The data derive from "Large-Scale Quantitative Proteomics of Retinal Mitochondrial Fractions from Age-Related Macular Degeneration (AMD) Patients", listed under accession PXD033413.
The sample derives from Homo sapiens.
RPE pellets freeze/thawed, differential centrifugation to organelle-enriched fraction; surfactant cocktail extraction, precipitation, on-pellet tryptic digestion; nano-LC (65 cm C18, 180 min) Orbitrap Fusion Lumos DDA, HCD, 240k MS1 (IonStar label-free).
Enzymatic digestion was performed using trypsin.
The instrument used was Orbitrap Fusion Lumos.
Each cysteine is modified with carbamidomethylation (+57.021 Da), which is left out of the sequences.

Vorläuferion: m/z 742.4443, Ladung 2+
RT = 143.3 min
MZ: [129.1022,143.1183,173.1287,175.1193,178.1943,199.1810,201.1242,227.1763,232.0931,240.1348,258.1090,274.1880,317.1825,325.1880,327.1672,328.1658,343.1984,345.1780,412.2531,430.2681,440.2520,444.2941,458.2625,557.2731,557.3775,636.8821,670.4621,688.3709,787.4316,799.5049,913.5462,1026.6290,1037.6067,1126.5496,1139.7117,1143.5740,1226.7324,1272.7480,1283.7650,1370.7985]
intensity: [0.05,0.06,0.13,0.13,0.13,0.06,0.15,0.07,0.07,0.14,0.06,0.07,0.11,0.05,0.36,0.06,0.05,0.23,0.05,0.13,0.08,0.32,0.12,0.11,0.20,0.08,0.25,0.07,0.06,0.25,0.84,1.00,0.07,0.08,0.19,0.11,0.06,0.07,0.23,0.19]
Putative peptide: ISGSILNELIGLVR, probability 0.99
Mods: none | Monoisotopic mass: 1482.8770 Da | Bond coverage: 11 of 13 | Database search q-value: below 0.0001 | Protein match: Cullin-associated NEDD8-dissociated protein 1 (CAND1, Q86VP6) | Protein's organism: Homo sapiens | Precursor neutral mass: 1482.874 Da | Order taken from the database: G3-S4, G11-L12
Ion assignments:
1026.6290 y9
913.5462 y8
327.1672 b4-H2O
444.2941 y4
799.5049 y7
670.4621 y6
1283.7650 y12
345.1780 b4
557.3775 y5
1370.7985 y13
1139.7117 y10
201.1242 b2
240.1348 b3-H2O
173.1287 a2
175.1193 y1
430.2681 a5
458.2625 b5
317.1825 a4
440.2520 b5-H2O
274.1880 y2
227.1763 int(IL)
232.0931 int(SGS)
199.1810 int(IL-CO)